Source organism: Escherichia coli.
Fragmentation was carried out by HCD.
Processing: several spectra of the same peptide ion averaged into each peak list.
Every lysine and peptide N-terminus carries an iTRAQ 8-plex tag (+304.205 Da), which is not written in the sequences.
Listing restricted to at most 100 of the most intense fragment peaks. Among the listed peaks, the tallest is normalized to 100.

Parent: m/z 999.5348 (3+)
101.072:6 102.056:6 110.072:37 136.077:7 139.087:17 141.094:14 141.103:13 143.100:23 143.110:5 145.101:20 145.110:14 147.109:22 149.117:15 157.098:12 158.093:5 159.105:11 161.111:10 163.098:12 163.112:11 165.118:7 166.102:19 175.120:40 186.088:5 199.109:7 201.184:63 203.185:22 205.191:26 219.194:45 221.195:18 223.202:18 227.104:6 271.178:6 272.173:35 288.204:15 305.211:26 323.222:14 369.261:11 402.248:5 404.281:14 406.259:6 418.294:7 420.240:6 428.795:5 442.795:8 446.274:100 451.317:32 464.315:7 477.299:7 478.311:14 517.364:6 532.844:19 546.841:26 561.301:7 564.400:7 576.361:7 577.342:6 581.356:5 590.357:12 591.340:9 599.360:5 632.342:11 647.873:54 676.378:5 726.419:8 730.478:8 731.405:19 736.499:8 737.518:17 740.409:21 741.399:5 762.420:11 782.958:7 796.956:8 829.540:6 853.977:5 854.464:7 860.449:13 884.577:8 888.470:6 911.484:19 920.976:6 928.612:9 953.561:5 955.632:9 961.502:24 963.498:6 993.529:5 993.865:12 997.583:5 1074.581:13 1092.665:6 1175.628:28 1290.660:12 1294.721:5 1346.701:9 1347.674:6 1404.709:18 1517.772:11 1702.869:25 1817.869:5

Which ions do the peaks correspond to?
175.120: y1 +R; 288.204: y2 +L; 446.274: y4 +GT; 561.301: y5 +D; 632.342: y6 +A; 731.405: y7 +V; 860.449: y8 +E; 961.502: y9 +T; 1074.581: y10 +L; 1175.628: y11 +T; 1290.660: y12 +D; 1404.709: y13 +N; 1517.772: y14 +L; 1702.869: y16 +GQ; 1817.869: y17 +N(+0.98); 737.518: b1 +K; 369.261: b1++; 884.577: b2 +F; 442.795: b2++; 955.632: b3 +A; 478.311: b3++; 1092.665: b4 +H; 546.841: b4++; 590.357: b5++ +S; 1294.721: b6 +N(+0.98); 647.873: b6++; 676.378: b7++ +G; 740.409: b8++ +Q; 796.956: b9++ +L; 853.977: b10++ +N; 911.484: b11++ +D; 158.093: y1-NH3; 271.178: y2-NH3; 581.356: b5-H2O++; 1346.701: b20-NH3++; 993.529: prec-H2O+++; 993.865: prec-NH3+++; 186.088: int(GQ); 101.072: Q immonium; 102.056: E immonium; 110.072: H immonium; 305.211: tag ion; 854.464: b10++ iso1

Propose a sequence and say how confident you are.
KFAHSN(+0.98)GQLNDTLTEVADGTLR
Est. probability: 99%

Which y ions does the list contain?
y1, y2, y4, y5, y6, y7, y8, y9, y10, y11, y12, y13, y14, y16 and y17.